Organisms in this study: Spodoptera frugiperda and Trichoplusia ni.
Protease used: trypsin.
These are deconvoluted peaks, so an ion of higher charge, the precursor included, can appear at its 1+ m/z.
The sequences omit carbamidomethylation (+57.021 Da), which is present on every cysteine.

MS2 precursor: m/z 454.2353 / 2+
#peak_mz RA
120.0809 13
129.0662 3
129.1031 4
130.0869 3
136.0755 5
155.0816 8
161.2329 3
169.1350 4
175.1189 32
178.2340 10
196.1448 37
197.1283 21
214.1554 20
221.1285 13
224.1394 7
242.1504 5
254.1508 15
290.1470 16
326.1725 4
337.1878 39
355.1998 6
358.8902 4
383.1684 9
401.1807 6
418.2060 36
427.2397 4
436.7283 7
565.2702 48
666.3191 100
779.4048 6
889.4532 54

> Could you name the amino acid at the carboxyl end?
That is arginine (R).

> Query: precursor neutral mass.
Using (m/z − 1.00728) × 2, the mass is 906.456 Da.

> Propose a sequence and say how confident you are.
* QLTFQDR | very strong, 99%

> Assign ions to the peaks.
imm F = 120.0809 | y1 = 175.1189 | a2 = 214.1554 | b2-H2O = 224.1394 | b2 = 242.1504 | y2 = 290.1470 | b3-NH3 = 326.1725 | y3-NH3 = 401.1807 | y3 = 418.2060 | y4 = 565.2702 | y5 = 666.3191 | y6 = 779.4048

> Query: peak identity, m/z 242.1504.
The identity of the m/z 242.1504 peak is b2: the first 2 residues (QL), charge 1+.

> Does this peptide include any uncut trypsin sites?
No site was missed.

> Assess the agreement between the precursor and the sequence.
Expected m/z 454.2352; deviation +0.1 ppm.